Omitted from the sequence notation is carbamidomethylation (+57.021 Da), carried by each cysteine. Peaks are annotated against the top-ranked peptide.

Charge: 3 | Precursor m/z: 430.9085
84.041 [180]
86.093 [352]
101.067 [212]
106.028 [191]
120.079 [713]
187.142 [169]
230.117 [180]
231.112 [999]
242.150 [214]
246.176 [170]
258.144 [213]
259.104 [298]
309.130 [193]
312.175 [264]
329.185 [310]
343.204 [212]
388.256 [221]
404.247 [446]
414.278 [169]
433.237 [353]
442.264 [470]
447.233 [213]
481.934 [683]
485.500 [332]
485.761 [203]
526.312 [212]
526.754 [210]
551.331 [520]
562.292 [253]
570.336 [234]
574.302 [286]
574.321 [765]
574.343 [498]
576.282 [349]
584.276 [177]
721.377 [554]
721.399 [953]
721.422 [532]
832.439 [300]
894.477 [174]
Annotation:
- imm(F), 120.079
- int(GAL), 242.150
- b3, 258.144
- b4, 329.185
- y3, 388.256
- b5, 442.264
- y5, 574.321
- y6, 721.377
Peptide candidates:
- VTGALQFGELQK, probability 99%
Elemental formula: C58H95N15O18
Monoisotopic mass: 1289.6980 Da
Precursor mass error: +4.4 ppm
Explained intensity: 25%
Bonds covered: 6 of 11
Protein's organism: Homo sapiens
Order not fixed by the main ion series: V1-G3, G8-E9, L10-K12

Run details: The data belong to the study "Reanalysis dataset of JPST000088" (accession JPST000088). Sample: Homo sapiens. Digestion was done with trypsin. Data were collected on TripleTOF 5600.